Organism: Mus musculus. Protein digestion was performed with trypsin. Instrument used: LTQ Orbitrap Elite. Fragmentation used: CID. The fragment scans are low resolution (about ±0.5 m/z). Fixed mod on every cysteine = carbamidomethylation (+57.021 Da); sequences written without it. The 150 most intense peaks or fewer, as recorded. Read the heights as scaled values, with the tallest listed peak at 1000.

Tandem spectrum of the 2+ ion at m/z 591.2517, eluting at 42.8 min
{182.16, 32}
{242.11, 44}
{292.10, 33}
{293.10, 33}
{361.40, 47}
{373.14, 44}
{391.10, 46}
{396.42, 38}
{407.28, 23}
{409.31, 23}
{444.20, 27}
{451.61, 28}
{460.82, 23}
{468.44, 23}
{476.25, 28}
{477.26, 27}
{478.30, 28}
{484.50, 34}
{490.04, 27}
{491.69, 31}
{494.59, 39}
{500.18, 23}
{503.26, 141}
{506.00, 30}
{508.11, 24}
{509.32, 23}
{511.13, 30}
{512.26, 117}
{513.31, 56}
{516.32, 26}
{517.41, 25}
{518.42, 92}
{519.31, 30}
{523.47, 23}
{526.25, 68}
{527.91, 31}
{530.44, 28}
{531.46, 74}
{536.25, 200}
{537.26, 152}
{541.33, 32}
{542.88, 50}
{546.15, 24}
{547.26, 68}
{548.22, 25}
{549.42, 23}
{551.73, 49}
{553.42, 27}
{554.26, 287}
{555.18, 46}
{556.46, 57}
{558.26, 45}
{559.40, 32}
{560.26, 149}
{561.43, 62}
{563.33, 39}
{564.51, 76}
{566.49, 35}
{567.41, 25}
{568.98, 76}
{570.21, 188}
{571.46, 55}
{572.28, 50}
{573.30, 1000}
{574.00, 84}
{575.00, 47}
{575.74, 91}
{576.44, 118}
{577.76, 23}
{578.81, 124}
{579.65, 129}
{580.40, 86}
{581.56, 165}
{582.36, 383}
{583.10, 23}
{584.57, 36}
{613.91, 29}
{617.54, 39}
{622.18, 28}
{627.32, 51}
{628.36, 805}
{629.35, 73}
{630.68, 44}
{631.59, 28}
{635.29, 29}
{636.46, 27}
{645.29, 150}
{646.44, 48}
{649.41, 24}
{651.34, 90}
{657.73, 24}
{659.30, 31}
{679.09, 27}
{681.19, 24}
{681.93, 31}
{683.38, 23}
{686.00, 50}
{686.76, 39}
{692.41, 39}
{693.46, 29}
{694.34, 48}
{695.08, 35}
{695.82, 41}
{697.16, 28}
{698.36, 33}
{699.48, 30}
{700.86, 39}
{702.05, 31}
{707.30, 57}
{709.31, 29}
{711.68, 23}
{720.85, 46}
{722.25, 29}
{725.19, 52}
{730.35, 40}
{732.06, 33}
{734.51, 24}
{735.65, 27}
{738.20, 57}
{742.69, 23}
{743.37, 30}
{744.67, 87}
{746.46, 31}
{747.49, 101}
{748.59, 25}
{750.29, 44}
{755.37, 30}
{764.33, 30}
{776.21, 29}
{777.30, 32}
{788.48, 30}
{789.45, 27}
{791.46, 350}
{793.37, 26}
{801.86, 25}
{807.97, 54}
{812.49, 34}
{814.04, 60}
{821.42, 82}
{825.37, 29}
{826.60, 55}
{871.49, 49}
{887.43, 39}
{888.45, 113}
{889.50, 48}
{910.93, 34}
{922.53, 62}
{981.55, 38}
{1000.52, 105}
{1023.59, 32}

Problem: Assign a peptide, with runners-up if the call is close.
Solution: DLQSSNPEEY (95%)

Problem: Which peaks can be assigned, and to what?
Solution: 628.36 -> b6-NH3, 582.36 -> p-H2O^2, 645.29 -> b6, 503.26 -> a5, 1000.52 -> b9, 651.34 -> y5, 629.35 -> b6-NH3 iso1, 871.49 -> b8, 646.44 -> b6 iso1, 182.16 -> y1, 825.37 -> y7, 444.20 -> b4

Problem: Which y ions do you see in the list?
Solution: y1, y5 and y7.

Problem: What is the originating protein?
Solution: Myosin-binding protein C, slow-type (Mybpc1, A0A571BEN1), residues 1130 to 1139.